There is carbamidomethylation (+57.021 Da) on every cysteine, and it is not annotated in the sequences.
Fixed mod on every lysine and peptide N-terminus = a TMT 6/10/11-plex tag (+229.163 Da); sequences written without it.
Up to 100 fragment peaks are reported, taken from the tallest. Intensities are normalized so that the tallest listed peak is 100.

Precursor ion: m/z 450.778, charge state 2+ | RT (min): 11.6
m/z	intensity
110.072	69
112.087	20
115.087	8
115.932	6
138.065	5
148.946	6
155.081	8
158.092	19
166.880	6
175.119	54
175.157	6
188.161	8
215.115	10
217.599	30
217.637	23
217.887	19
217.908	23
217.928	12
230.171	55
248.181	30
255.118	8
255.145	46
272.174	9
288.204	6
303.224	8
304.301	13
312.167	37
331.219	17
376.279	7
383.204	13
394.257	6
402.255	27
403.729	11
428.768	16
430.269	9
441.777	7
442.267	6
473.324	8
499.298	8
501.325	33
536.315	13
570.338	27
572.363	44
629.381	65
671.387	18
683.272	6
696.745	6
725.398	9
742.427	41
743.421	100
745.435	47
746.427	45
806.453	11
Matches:
* TAVAGPR | secure
Mods: only the fixed ones
Calculated mass: 899.5392 Da
Bonds covered: 6 of 6
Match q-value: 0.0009
Marked peaks: 112.087 [Imm-R-NH3] | 158.092 [y1-NH3] | 175.119 [y1] | 230.171 [tag ion] | 255.145 [y2-NH3] | 272.174 [y2] | 303.224 [a1] | 312.167 [y3-NH3] | 331.219 [b1] | 383.204 [y4-NH3] | 402.255 [b2] | 441.777 [prec-H2O++] | 442.267 [prec-NH3++] | 473.324 [a3] | 499.298 [y5] | 501.325 [b3] | 570.338 [y6] | 572.363 [b4] | 629.381 [b5]

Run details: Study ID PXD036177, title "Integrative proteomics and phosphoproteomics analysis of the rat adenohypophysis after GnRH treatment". Species of origin: Rattus norvegicus. Sample conditions: material: adenohypophysis; multiplexed conditions: negative control and GnRH (gonadorelin) treated. The digest was prepared with trypsin. The instrument was Q Exactive HF, and the fragmentation method was HCD.